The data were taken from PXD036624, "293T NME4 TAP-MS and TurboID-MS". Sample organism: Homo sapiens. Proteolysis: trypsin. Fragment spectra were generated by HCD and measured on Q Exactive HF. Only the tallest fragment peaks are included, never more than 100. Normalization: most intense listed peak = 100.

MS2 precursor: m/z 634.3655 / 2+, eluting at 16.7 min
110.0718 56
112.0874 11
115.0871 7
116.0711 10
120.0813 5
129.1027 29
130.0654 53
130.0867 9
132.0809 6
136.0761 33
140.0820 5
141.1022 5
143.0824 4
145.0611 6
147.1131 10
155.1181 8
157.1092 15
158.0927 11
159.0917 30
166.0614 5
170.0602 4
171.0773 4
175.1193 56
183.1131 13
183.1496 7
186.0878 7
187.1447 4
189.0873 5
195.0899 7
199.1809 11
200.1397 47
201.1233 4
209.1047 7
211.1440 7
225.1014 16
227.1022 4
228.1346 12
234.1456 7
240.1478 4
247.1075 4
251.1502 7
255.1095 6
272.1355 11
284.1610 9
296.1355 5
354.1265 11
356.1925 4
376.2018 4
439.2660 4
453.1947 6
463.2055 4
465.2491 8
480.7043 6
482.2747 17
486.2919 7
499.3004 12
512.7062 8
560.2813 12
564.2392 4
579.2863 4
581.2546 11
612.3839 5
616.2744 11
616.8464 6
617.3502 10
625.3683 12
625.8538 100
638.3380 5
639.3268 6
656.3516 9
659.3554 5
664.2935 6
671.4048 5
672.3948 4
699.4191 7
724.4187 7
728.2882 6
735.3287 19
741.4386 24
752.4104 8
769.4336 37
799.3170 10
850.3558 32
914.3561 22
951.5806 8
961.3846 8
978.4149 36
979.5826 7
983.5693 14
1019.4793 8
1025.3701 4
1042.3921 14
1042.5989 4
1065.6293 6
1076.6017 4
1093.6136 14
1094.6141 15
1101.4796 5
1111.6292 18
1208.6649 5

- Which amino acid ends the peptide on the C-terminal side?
  Arginine (R)

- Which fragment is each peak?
  Imm-R-NH3 at 112.0874; y1-H2O at 157.1092; y1-NH3 at 158.0927; y1 at 175.1193; y2-NH3 at 272.1355; y4-NH3 at 482.2747; y4 at 499.3004; y5 at 612.3839; parent-H2O++ at 625.3683; parent-NH3++ at 625.8538; b6-H2O at 638.3380; b6-NH3 at 639.3268; b6 at 656.3516; y6 at 699.4191; a7 at 741.4386; b7-NH3 at 752.4104; b7 at 769.4336; a9 at 951.5806; b9 at 979.5826; y9 at 983.5693; b10-NH3 at 1076.6017; b10 at 1093.6136; y10-NH3 at 1094.6141; y10 at 1111.6292

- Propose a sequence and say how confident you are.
  RQGNLSLPLNR
Confidence in the match: 99%

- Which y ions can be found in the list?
  y1, y4, y5, y6, y9 and y10.

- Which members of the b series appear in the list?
  b6, b7, b9 and b10.

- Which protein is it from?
  NAD kinase 2, mitochondrial (NADK2, Q4G0N4), residues 340 to 350.